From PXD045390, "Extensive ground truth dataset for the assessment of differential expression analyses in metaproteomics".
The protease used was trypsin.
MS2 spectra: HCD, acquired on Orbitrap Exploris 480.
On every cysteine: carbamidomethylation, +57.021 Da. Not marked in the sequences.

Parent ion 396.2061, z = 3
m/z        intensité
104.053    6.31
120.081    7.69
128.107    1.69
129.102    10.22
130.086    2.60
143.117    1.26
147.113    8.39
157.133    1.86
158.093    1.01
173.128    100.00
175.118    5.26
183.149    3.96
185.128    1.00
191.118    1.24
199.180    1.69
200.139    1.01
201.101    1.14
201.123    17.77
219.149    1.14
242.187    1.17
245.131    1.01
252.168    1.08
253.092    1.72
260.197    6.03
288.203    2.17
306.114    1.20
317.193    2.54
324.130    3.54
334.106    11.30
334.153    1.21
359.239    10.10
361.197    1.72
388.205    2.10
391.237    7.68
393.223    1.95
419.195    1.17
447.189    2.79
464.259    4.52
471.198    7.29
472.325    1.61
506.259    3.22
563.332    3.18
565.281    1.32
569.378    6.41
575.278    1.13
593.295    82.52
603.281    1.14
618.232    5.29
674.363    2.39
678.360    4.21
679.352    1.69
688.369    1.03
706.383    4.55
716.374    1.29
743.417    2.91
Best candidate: DHAFM[Oxidation]PIAIR (very strong)
Mods: oxidation on M5
Precursor error: +0.0 ppm
Bonds covered: 8 of 9
Precursor neutral mass: 1185.596 Da
Residues the ladder does not order: D1-H2
Identified fragments: y3 359.24, immonium F 120.08, b4 471.20, y5 569.38, immonium M 104.05, b5 618.23, y1 175.12, b3 324.13, y2 288.20, b2 253.09, y4 472.33, y1-17 158.09